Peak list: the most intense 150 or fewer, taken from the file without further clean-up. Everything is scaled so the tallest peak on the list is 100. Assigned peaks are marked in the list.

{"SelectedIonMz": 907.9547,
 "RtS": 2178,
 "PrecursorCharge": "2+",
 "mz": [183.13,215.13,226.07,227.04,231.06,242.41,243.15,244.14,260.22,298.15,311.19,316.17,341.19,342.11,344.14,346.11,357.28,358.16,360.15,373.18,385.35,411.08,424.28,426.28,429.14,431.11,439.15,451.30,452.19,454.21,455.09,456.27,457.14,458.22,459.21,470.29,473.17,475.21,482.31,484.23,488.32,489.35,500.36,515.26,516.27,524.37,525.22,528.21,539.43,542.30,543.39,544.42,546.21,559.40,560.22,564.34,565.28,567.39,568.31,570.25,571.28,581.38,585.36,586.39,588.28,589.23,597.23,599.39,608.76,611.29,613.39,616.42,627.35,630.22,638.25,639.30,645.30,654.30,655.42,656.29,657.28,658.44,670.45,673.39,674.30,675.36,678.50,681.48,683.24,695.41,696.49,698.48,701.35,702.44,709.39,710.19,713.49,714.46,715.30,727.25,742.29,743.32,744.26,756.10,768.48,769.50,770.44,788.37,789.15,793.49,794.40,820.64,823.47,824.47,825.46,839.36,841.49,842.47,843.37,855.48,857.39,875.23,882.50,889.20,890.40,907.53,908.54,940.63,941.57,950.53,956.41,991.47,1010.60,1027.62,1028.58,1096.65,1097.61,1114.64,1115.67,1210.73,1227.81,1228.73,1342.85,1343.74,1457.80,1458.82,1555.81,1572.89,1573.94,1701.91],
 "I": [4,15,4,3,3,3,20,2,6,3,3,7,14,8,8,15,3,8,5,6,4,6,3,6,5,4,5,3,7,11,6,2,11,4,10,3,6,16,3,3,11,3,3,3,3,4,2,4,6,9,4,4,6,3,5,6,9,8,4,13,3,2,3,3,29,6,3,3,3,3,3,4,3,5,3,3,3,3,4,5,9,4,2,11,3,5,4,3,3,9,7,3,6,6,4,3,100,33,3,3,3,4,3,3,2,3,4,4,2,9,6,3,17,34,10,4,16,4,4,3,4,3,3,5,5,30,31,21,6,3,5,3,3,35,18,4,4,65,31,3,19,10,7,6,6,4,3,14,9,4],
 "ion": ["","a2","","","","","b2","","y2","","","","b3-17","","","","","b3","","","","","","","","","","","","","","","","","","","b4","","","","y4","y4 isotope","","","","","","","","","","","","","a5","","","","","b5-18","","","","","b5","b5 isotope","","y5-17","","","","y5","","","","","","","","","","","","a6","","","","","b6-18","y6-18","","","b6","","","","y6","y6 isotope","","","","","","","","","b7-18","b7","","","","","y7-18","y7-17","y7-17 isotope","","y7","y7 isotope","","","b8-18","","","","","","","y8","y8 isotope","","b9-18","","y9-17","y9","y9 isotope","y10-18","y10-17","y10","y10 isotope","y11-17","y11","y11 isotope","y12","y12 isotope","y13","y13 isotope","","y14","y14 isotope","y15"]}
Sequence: IEDDDLSSVQPQDLLK
Confidence: 0.99
PTMs: none
Monoisotopic mass: 1813.8945 Da
Precursor mass error: +0.2 ppm
Bonds covered: 13 of 15

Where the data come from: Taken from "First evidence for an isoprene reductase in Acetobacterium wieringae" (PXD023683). Experimental condition: organism: enrichment culture (Acetobacterium wieringae and Comamonas sp.); material: cells; medium: H2/bicarbonate minimal medium; treatment: isoprene; time: 10 days. Proteins were digested with trypsin. Mass spectrometer Orbitrap Fusion Lumos, fragmentation HCD. MS2 resolution: low (0.5 m/z tolerance).